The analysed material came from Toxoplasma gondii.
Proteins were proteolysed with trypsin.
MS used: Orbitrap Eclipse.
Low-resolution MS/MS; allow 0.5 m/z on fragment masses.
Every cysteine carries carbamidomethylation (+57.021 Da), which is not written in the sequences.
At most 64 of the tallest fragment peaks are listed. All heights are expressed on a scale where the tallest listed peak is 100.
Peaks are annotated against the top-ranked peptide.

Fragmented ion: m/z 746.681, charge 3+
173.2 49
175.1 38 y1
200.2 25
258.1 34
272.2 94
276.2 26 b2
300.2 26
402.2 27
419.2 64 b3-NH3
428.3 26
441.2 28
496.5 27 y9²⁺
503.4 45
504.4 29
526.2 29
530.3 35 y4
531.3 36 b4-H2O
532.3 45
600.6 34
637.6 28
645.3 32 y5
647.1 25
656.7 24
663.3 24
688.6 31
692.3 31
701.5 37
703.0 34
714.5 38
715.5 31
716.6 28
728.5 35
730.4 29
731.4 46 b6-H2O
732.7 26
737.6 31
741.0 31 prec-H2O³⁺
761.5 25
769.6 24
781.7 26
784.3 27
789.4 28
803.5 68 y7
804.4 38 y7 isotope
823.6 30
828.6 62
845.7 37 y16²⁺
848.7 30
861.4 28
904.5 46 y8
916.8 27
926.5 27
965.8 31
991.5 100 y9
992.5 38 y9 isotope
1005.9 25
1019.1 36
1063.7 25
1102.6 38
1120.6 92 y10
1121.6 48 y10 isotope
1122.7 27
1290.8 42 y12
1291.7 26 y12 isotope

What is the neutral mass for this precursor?
2237.021 Da, i.e. (m/z − 1.00728) × 3.

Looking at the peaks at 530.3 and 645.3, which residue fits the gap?
The step is 115.0; aspartate (D) has residue mass 115.0 and matches it.

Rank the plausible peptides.
* QM(+15.99)CLLSAQGLESTGTDAHFR - 99%